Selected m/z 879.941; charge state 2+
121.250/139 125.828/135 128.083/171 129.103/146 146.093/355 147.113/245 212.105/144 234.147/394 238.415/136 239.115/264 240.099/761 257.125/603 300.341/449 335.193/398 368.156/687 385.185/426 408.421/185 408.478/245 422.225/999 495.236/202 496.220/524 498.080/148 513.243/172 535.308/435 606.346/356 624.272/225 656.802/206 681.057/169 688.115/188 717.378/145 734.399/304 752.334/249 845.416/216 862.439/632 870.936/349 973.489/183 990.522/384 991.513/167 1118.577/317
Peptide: QQQQQQQQQALSTSK (prob. 0.99)
Matched intensity: 70% | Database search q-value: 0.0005 | Protein match: Chromodomain-helicase-DNA-binding protein 1 homolog, putative (PF3D7_1023900, Q8IJG6) | Residues: 790-804
Annotation: y1-H2O at 129.103, y1 at 147.113, y2 at 234.147, b2-H2O at 239.115, b2-NH3 at 240.099, b2 at 257.125, y3 at 335.193, b3-NH3 at 368.156, b3 at 385.185, y4 at 422.225, b4-H2O at 495.236, b4-NH3 at 496.220, b4 at 513.243, y5 at 535.308, y6 at 606.346, b5-NH3 at 624.272, y7-NH3 at 717.378, y7 at 734.399, b6-NH3 at 752.334, parent-H2O 2+ at 870.936, y9-NH3 at 973.489, y9 at 990.522, y10 at 1118.577

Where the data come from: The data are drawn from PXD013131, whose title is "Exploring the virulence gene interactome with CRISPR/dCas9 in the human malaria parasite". The sample was obtained from Plasmodium falciparum 3D7. Experimental condition: strain: 3D7. Protease used: trypsin. Mass spectrometer Q Exactive HF-X, fragmentation HCD.